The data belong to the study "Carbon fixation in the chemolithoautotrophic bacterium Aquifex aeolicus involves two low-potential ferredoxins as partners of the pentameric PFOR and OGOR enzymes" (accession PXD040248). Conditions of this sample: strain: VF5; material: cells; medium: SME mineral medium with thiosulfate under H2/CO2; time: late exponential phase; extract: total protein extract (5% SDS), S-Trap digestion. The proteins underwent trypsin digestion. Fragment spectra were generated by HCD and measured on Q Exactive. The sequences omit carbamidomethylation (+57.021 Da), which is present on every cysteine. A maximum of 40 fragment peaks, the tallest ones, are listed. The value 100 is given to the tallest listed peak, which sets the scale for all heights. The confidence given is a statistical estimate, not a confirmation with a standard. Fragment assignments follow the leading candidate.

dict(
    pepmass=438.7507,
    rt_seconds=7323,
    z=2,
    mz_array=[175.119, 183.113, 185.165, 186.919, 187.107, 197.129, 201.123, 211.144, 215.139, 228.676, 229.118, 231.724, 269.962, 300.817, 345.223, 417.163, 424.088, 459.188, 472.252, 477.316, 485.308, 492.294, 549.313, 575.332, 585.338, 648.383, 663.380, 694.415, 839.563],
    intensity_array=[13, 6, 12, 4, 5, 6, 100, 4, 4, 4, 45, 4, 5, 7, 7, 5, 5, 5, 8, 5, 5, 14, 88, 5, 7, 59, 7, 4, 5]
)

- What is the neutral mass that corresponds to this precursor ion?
  With 1.00728 as the proton mass, (m/z − 1.00728) × 2 = 875.487 Da.

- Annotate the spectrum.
  175.119 = y(1) +R; 345.223 = y(3) +LG; 492.294 = y(4) +F; 549.313 = y(5) +G; 648.383 = y(6) +V; 229.118 = b(2) +DL; 201.123 = a(2)

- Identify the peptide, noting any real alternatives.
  {"DLVGFLGR": "99%"}

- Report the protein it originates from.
  Epoxyqueuosine reductase QueH (queH, O66919), residues 191 to 198.

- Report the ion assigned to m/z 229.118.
  Peak at m/z 229.118, assigned b(2): the first 2 residues (DL), charge 1+.

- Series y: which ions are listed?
  y1, y3, y4, y5 and y6.

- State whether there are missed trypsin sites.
  It has none.